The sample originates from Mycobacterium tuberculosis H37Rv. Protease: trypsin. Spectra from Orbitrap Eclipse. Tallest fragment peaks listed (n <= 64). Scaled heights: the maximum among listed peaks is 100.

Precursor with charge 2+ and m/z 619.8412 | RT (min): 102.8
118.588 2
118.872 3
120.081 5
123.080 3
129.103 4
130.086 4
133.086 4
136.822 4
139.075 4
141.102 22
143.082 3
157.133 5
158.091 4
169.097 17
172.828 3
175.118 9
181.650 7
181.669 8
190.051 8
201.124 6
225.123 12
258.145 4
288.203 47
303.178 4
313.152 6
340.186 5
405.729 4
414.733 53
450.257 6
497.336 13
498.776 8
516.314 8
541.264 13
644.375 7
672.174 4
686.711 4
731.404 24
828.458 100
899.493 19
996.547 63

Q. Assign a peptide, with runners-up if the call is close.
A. (ac)-TVPAPSQLDLR
Assignment confidence: 99%
Also possible: -

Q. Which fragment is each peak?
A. y1 175.118, y2 288.203, y4 516.314, y5 644.375, y6 731.404, y7 828.458, y7^2 414.733, y8 899.493, y9 996.547, y9^2 498.776, b3 340.186, y1-NH3 158.091, y7-H2O^2 405.729, b2-H2O 225.123, internal-PA-CO 141.102, internal-PA 169.097, internal-PSQ 313.152, internal-PSQLD 541.264

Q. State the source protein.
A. Gamma-glutamyl phosphate reductase (proA, P9WHV1), residues 2 to 12.

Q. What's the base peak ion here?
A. What appears at m/z 828.458 is y7, namely the last 7 residues (PSQLDLR), charge 1+.